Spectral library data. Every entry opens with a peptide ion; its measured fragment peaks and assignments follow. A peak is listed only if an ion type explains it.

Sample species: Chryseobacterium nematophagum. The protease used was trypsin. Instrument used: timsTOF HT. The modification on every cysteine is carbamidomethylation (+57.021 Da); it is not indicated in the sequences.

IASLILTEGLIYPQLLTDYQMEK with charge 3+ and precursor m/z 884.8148
1365.677 / 999 <y11>
1528.729 / 285 <y12>
1027.482 / 160 <y8>
914.392 / 127 <y7>
1124.701 / 106 <b11>
898.527 / 103 <b9>
813.340 / 70 <y6>
1287.745 / 63 <b12>
1268.631 / 61 <y10>
1011.595 / 57 <b10>
2042.028 / 52 <y17>
611.410 / 50 <b6>
823.494 / 47 <b8-H2O>
498.329 / 42 <b5>
452.287 / 39 <internal PQLL>
880.521 / 36 <b9-H2O>
698.313 / 30 <y5>
Assignment confidence: 0.99

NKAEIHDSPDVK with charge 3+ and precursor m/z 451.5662
660.321 / 999 <y6>
797.379 / 998 <y7>
1110.546 / 677 <y10>
246.181 / 666 <y2>
545.294 / 637 <y5>
791.365 / 489 <b7-NH3>
458.262 / 466 <y4>
1090.487 / 359 <b10-NH3>
554.253 / 346 <b10++>
340.125 / 322 <internal HDS>
1238.649 / 321 <y11>
895.428 / 257 <b8>
808.398 / 248 <b7>
910.468 / 210 <y8>
556.309 / 190 <b5>
779.371 / 173 <y7-H2O>
399.198 / 142 <y7++>
539.283 / 142 <b5-NH3>
528.316 / 126 <a5>
520.257 / 124 <y9++>
453.208 / 114 <internal IHDS>
Assignment confidence: 0.99

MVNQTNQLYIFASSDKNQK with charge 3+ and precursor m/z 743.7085
1024.506 / 999 <y9>
1998.988 / 800 <y17>
806.401 / 730 <y7>
1655.842 / 532 <y14>
1980.964 / 472 <y17-H2O>
877.440 / 419 <y8>
999.991 / 315 <y17++>
1300.654 / 301 <y11>
2098.050 / 246 <y18>
1866.919 / 228 <y16-H2O>
1413.737 / 187 <y12>
929.448 / 163 <b8>
816.363 / 154 <b7>
719.361 / 143 <y6>
632.337 / 133 <y5>
991.486 / 124 <y17-NH3++>
614.324 / 121 <y5-H2O>
574.261 / 113 <b5>
517.306 / 113 <y4>
771.400 / 104 <y13++>
389.214 / 104 <y3>
860.406 / 85 <y8-NH3>
Assignment confidence: 0.99